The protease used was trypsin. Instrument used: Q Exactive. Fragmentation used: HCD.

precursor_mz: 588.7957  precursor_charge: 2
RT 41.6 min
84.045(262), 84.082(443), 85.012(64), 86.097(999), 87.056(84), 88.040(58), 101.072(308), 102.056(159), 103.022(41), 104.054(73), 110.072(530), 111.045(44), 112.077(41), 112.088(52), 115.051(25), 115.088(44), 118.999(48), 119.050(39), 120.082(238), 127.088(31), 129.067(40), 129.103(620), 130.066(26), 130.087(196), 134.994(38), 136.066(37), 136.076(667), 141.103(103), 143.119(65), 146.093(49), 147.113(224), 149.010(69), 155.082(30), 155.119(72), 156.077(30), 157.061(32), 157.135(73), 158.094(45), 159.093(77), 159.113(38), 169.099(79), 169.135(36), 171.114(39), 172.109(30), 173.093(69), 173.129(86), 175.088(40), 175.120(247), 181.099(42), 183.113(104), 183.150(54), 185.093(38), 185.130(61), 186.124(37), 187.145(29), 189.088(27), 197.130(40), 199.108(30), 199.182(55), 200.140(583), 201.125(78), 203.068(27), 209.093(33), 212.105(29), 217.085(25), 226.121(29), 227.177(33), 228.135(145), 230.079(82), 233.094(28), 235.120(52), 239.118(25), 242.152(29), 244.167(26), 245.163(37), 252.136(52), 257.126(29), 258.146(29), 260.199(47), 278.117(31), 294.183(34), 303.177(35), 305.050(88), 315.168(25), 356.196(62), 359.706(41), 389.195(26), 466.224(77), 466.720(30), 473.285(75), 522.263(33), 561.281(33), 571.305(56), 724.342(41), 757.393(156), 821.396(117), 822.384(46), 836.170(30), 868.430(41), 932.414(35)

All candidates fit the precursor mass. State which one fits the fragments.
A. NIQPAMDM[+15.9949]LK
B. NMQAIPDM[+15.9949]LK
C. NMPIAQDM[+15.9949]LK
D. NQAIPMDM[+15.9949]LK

Candidate A, NIQPAMDM[+15.9949]LK. How many b and y ions does each candidate match? 7 for A, 3 for B, 3 for C and 3 for D.

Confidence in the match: 85%
Next best: NIQPAM[+15.9949]DMLK, 15%
Fragment ions for the leading candidate:
ion	m/z
imm Q-NH3	84.045
imm K-NH3	84.082
imm L/I	86.097
a1+	87.056
imm D	88.040
imm Q	101.072
imm M	104.054
y1-H2O+	129.103
y1-NH3+	130.087
y1+	147.113
a2+	200.140
b2+	228.135
y2+	260.199
b3+	356.196
y8-H2O++	466.224
y8-NH3++	466.720
y4+	522.263
y6+	724.342
y7-CH4SO+	757.393
y7+	821.396